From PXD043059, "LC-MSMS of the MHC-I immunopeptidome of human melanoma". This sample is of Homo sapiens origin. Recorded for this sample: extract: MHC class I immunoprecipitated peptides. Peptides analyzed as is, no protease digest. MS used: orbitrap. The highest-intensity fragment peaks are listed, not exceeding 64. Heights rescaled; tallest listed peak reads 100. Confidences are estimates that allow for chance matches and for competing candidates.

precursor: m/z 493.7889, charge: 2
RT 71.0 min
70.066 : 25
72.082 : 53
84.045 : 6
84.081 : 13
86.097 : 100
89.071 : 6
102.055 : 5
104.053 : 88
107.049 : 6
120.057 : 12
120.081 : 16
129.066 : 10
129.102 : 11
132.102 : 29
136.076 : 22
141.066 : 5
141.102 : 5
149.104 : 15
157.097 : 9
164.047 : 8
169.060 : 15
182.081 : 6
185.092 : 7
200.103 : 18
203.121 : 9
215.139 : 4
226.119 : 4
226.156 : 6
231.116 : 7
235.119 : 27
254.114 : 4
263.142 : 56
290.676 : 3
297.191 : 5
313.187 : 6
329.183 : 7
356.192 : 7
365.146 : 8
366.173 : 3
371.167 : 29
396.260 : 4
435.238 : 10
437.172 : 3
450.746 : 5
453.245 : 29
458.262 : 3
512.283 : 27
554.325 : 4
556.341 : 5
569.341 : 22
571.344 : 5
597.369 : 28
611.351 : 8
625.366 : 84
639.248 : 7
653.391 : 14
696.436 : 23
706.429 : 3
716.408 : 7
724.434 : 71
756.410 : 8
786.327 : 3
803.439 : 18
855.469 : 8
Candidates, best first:
- APKSQIVML: 0.99
Modifications: none
Elemental formula: C44H79N11O12S
Share of listed intensity explained: 62%
From protein: Polyribonucleotide nucleotidyltransferase 1, mitochondrial (PNPT1, Q8TCS8)
Location: 221-229
Ions assigned: 70.07 = immonium P | 72.08 = immonium V | 84.05 = immonium Q-NH3 | 84.08 = immonium K-NH3 | 86.10 = immonium L/I | 104.05 = immonium M | 132.10 = y1+ | 141.10 = a2+ | 203.12 = internal VM-CO | 226.16 = internal PK | 231.12 = internal VM | 263.14 = y2+ | 297.19 = b3+ | 313.19 = b6++ | 329.18 = internal SQI | 512.28 = b5+ | 554.33 = internal PKSQI | 597.37 = a6+ | 625.37 = b6+ | 696.44 = a7+ | 706.43 = b7-H2O+ | 724.43 = b7+ | 855.47 = b8+